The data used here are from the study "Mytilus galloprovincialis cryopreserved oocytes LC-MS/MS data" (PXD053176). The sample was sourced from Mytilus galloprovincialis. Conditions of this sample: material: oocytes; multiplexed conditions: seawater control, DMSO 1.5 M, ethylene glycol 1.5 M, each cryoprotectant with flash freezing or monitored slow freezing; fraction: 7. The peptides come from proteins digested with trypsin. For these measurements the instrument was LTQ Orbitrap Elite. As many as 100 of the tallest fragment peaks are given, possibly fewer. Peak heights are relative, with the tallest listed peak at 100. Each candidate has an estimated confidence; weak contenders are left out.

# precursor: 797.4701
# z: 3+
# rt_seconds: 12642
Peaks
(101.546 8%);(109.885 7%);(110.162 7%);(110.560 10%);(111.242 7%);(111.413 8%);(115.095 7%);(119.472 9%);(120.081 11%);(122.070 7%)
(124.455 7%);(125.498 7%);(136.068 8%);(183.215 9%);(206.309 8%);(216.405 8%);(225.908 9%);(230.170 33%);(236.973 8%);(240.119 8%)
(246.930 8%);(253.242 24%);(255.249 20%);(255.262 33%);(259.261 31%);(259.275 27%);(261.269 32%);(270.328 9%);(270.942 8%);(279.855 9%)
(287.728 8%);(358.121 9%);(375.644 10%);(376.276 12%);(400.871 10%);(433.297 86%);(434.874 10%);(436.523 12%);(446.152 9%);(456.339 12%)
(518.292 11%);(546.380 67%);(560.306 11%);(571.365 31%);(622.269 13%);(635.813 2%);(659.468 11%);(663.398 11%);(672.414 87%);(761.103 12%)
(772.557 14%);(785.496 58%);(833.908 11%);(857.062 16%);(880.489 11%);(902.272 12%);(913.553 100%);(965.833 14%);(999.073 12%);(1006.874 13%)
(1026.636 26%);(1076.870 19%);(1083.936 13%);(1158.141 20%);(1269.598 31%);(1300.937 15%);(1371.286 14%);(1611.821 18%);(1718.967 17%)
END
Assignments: {"y1": 376.276, "y2": 433.297, "y3": 546.380, "y4": 659.468, "y5": 772.557, "b2": 456.339, "b3": 571.365, "b4": 672.414, "b5": 785.496, "b6": 913.553, "b7": 1026.636, "int SNED": 446.152, "immonium F": 120.081, "tag ion": 230.170}
Putative peptide: [TMT6plex]-LIDTIQLFSNEDLLIGK[TMT6plex], 0.99
Monoisotopic mass: 2389.3874 Da; Precursor error: +0.4 ppm; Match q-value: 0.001; From protein: Translation initiation factor 3 N-terminal domain-containing protein (MGAL_10B092018, A0A8B6BY15); Residues: 119-135; Protein's organism: Mytilus galloprovincialis; Observed mass: 2389.388 Da; Residues whose order the peaks leave open: L1-I2, F8-D12